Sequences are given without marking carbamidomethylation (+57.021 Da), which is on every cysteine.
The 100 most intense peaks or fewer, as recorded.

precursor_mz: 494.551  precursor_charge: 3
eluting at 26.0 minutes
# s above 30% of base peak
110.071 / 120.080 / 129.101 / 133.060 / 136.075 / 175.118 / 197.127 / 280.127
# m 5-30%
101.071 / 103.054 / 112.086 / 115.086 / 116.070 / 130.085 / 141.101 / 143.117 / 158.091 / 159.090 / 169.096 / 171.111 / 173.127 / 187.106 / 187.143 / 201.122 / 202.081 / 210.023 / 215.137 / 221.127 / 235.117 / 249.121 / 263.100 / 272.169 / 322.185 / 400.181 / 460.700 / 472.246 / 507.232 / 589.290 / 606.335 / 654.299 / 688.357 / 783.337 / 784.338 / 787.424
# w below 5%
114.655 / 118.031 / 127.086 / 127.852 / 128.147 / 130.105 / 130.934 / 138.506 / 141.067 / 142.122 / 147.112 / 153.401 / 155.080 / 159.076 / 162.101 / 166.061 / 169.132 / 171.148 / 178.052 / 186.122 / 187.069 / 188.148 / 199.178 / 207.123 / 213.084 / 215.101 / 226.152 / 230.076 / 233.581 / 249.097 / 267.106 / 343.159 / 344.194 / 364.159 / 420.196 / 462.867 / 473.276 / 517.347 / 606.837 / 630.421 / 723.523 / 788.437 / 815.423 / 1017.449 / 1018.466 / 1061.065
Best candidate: VDSYPHEFSGGMR
Assignment confidence: 0.99
Lower-ranked matches: none
Molecular formula: C64H92N18O21S
Explained intensity: 36%
Bond coverage: 8 of 12
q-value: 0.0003
Order not shown by the fragments: V1-D2, S3-Y4, G10-M12
Annotation: 110.07 immonium H, 112.09 immonium R-NH3, 120.08 immonium F, 136.08 immonium Y, 158.09 y1-NH3+, 175.12 y1+, 187.11 a2+, 202.08 int. SGG, 215.10 b2+, 364.16 int. PHE, 420.20 y4+, 460.70 y8++, 507.23 y5+, 654.30 y6+, 783.34 y7+, 784.34 y7+ isotope, 1017.45 y9+

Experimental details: organism=Streptomyces coelicolor A3(2). Sample details: strain: A3(2); material: 70S ribosome fraction; genotype: wild type; treatment: untreated. Digestion: trypsin. Fragmentation was carried out by HCD, with Q Exactive as the instrument.